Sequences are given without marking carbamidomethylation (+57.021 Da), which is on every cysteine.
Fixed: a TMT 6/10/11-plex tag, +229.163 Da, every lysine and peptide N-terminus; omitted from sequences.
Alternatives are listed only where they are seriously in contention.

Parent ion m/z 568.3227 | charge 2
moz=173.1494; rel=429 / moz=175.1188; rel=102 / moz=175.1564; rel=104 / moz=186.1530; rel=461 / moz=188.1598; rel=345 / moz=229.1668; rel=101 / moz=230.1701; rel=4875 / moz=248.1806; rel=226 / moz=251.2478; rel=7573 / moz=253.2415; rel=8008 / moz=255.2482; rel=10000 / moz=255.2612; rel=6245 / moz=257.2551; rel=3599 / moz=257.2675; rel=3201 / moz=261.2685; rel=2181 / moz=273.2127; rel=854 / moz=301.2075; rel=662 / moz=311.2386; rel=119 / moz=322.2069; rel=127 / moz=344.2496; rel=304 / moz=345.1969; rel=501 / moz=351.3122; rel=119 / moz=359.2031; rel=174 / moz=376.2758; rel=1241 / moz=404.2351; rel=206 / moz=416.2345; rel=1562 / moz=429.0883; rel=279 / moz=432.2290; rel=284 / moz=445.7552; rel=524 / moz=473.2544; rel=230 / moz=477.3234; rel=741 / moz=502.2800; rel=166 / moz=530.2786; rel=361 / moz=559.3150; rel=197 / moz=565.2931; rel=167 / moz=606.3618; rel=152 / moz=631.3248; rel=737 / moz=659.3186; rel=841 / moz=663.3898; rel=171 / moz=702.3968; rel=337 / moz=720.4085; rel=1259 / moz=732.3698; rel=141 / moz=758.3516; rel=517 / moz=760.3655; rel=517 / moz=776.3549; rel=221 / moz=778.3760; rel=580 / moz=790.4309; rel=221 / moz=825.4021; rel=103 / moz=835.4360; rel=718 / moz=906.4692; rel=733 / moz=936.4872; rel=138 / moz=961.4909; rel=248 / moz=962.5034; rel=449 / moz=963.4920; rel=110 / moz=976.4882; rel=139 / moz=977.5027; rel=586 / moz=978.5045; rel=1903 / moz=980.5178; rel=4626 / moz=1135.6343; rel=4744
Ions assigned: 376.2758 (y1 +K) | 477.3234 (y2 +T) | 606.3618 (y3 +E) | 663.3898 (y4 +G) | 720.4085 (y5 +G) | 835.4360 (y6 +D) | 301.2075 (b1 +A) | 416.2345 (b2 +D) | 473.2544 (b3 +G) | 530.2786 (b4 +G) | 659.3186 (b5 +E) | 760.3655 (b6 +T) | 702.3968 (y5-H2O) | 273.2127 (a1) | 502.2800 (a4) | 631.3248 (a5) | 732.3698 (a6) | 559.3150 (precursor-H2O 2+) | 1135.6343 (precursor) | 230.1701 (intact tag)
Suggested sequence: ADGGETK
How sure: good
Next best: none
Modified residues: only the fixed ones | Chemical formula: C42[13C]8H84N10[15N]2O17 | Error: +1.9 ppm | Cleavages seen: 6 of 6 | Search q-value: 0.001 | Observed mass: 1134.631 Da | Residues the ladder does not order: none

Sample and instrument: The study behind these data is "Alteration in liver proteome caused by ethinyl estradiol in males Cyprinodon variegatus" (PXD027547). organism=Cyprinodon variegatus. Sample conditions: run type: fraction series; material: liver; sex: male; TMT mix: 5 ethinyl estradiol 100 ng/L pools and 5 solvent control (DMSO) pools; time: 7 days exposure. Proteins were subjected to digestion with trypsin. Source instrument: LTQ Orbitrap Elite.